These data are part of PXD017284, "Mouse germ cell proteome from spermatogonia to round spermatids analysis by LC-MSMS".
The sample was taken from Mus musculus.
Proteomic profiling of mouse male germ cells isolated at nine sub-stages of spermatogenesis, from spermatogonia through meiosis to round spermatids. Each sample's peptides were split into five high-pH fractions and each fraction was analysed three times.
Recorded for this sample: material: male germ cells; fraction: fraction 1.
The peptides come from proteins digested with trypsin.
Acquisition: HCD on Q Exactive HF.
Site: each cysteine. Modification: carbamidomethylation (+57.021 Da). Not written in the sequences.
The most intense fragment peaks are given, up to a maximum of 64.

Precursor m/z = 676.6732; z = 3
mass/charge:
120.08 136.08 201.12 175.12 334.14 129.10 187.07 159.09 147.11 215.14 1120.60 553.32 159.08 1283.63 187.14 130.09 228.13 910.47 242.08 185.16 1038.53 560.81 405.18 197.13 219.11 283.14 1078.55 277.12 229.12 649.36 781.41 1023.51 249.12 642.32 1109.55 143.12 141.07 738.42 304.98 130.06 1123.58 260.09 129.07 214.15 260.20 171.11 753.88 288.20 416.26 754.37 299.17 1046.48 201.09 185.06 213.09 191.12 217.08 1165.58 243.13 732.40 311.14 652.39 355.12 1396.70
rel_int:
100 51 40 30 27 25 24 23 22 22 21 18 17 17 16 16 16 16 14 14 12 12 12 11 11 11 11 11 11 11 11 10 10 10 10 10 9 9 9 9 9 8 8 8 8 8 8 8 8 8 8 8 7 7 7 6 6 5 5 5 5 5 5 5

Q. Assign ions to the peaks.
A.
imm F: 120.08
y1: 175.12
b3: 334.14
b2: 187.07
y4: 553.32
a2: 159.08
y11: 1283.63
y7: 910.47
y8: 1038.53
b4: 405.18
y11++: 642.32
y13-H2O++: 753.88
y2: 288.20
y3: 416.26
y13-NH3++: 754.37
int. AVQ: 299.17
y5: 652.39
y12: 1396.70

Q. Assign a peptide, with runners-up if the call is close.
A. GEFAVQLSSAQEEVHQLR
ID confidence: 0.99

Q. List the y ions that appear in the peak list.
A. y1, y2, y3, y4, y5, y7, y8, y11 and y12.

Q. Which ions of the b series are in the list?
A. b2, b3 and b4.

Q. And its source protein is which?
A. LEK1 (Cenpf, Q155P7), residues 2101 to 2118.